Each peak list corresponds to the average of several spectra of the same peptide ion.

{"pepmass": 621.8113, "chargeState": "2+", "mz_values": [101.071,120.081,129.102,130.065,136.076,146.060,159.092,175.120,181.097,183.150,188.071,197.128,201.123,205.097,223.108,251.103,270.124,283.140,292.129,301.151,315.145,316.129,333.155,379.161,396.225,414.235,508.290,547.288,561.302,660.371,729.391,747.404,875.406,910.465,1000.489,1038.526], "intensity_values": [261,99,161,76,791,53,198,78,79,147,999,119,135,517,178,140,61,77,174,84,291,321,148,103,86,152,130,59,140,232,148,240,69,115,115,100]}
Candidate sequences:
  N[+0.9840]GKIFVSYQW	confident
PTMs: deamidation on N1
Calculated mass: 1241.6081 Da
Share of listed intensity explained: 67%
Peak annotations: 101.071 (imm. Q), 120.081 (imm. F), 136.076 (imm. Y), 159.092 (imm. W), 205.097 (y1), 223.108 (internal SY-CO), 251.103 (internal SY), 283.140 (b3-H2O), 292.129 (internal YQ), 301.151 (b3), 315.145 (y2-H2O), 316.129 (y2-NH3), 333.155 (y2), 379.161 (internal SYQ), 396.225 (b4-H2O), 414.235 (b4), 561.302 (b5), 660.371 (b6), 729.391 (b7-H2O), 747.404 (b7), 910.465 (b8), 1038.526 (b9)

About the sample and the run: The sample is from Escherichia coli. Fragmentation = HCD.